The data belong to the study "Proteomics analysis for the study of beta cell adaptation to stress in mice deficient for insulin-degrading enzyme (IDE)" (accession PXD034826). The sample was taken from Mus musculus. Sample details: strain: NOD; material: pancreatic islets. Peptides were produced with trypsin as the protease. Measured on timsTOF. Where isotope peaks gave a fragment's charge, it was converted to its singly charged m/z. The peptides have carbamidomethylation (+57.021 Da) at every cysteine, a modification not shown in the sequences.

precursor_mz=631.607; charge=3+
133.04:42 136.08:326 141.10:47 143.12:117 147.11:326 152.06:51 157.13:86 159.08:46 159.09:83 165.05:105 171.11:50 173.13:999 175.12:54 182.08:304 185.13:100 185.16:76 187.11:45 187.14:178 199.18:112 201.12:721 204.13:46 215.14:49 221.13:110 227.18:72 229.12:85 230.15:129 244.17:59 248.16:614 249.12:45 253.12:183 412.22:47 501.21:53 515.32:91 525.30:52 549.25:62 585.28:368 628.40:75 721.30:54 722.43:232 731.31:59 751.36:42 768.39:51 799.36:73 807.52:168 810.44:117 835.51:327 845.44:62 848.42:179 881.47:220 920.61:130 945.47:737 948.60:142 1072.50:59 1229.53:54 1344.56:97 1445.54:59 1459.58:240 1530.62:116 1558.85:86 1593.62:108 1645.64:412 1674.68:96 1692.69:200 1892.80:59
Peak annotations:
136.08: immonium Y
147.11: y1
159.08: TG internal
173.13: a2
201.12: b2
229.12: VE internal
230.15: y2-18
248.16: y2
549.25: y5
1229.53: b11
1344.56: b12
1459.58: b13
1530.62: b14
1593.62: y14
1645.64: b15
1674.68: y15-18
1692.69: y15
1892.80: p
Assignment: SIVDLYTGNVEDDADTK with a calcium ion in place of two protons (+37.947 Da); the site is not settled, probable, 90%
From protein: ERO1-like protein beta (Ero1b, Q8R2E9); Taxon: Mus musculus; Neutral mass: 1891.799 Da